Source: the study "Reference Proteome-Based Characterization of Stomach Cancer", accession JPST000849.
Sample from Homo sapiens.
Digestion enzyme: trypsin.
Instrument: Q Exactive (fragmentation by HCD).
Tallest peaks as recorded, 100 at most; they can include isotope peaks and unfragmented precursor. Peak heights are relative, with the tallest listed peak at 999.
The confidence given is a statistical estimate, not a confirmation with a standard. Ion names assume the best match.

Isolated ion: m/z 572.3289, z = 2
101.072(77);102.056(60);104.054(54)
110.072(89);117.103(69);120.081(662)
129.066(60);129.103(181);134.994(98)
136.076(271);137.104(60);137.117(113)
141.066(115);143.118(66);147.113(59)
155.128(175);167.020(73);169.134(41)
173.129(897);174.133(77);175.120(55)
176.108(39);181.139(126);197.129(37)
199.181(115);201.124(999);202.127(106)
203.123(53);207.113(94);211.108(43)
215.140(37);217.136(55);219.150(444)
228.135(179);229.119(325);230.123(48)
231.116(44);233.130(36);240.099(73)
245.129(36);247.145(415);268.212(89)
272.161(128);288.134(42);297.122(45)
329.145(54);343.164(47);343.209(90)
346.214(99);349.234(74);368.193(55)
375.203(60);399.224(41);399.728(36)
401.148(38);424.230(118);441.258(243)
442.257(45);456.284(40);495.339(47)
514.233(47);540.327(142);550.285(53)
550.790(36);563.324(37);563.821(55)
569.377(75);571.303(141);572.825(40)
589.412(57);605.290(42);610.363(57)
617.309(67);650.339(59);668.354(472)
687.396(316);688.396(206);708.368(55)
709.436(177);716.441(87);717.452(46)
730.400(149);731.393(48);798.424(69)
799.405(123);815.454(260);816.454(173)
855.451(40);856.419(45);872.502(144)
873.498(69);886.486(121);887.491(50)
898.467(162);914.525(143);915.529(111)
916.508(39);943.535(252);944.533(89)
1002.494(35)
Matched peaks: imm. Y at 136.076; y1-18 at 137.117; y1 at 155.128; a2 at 173.129; a2 M+1 at 174.133; b2 at 201.124; b2 M+1 at 202.127; y2 at 268.212; b3 at 272.161; int VDN at 329.145; int DNI at 343.164; y6-18^2 at 346.214; y4 at 495.339; precursor-18^2 at 563.324; precursor-17^2 at 563.821; y5 at 610.363; y6 at 709.436; y7 at 872.502; y7 M+1 at 873.498; y8 at 943.535; y8 M+1 at 944.533
Best match: SLAYVDNILK[Label:13C(6)15N(2)]
Confidence: 99%
Theoretical neutral mass: 1142.6427 Da; Precursor mass error: +0.5 ppm; Matched intensity: 32%; Bond coverage: 7 of 9; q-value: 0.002; From protein: Serine/threonine-protein kinase N2 (PKN2, Q16513); Location: 78-87; Species: Homo sapiens; Neutral mass: 1142.643 Da; Residues whose order the peaks leave open: S1-L2, N7-I8